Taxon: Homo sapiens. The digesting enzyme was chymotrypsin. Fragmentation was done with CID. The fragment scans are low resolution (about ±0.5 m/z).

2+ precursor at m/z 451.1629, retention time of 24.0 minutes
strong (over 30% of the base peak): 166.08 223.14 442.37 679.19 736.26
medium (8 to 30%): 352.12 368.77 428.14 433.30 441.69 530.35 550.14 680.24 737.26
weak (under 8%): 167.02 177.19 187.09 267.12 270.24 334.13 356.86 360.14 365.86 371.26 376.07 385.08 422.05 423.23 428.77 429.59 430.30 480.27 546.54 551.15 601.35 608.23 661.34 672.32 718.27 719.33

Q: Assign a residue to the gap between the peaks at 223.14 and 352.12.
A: The two peaks differ by 128.98; this matches glutamate (E), residue mass 129.04.

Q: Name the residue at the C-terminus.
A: Residue: phenylalanine (F).

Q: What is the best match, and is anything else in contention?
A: C[Carbamidomethyl]TC[Carbamidomethyl]QEGF, 99%

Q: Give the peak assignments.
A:
y1 166.08
y2 223.14
y3 352.12
y4 480.27
b3 422.05
b4 550.14
b5 679.19
b6 736.26
y3-H2O 334.13
b5-H2O 661.34
b6-H2O 718.27
precursor-H2O^2 442.37
b4 isotope 551.15
b5 isotope 680.24
b6 isotope 737.26

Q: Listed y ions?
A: y1, y2, y3 and y4.

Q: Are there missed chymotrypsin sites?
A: Count: 0.